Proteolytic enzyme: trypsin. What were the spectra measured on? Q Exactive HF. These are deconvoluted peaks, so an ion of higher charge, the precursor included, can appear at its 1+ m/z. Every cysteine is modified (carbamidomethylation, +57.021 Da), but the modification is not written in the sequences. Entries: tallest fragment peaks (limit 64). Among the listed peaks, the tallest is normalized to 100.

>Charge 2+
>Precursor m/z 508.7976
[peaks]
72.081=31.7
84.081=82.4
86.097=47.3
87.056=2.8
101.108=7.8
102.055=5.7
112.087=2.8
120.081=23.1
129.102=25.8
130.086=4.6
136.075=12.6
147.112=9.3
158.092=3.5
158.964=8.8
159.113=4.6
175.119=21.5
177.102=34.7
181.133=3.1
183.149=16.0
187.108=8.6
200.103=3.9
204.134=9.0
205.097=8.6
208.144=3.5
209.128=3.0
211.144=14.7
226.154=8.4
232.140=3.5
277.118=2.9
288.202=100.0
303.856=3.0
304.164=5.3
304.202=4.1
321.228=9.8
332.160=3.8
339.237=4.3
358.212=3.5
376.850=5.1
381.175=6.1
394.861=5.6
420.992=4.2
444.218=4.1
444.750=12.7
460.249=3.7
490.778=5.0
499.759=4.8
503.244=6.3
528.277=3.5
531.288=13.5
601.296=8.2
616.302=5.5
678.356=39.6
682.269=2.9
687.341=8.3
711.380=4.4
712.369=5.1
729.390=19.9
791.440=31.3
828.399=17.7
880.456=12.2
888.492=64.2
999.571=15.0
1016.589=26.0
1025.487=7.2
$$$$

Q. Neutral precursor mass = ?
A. That works out to 1015.581 Da: (m/z − 1.00728) × 2.

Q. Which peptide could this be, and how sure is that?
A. {"KPLFAGDIR": "very strong"}

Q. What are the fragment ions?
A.
K-NH3 immonium	84.08
L/I immonium	86.10
a1	101.11
R-NH3 immonium	112.09
F immonium	120.08
y1-NH3	158.09
y1	175.12
int. PL-CO	183.15
b2-H2O	208.14
b2-NH3	209.13
int. PL	211.14
b2	226.15
y2	288.20
b3-H2O	321.23
b3	339.24
int. PLF	358.21
y8^2	444.75
y4	460.25
y5	531.29
int. PLFAGD	601.30
y6	678.36
b7-H2O	711.38
b7-NH3	712.37
b7	729.39
y7	791.44
y8	888.49
precursor	1016.59

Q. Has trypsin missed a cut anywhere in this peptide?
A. The peptide contains none.

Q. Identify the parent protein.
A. Putative beta-lactamase domain protein (NVIE_022830, A0A060HIZ0), residues 381 to 389.

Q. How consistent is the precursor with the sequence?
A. Theoretical m/z 508.7980; mass error -0.8 ppm.

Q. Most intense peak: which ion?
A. The ion observed at m/z 288.202 is y2. It represents the last 2 residues (IR), charge 1+.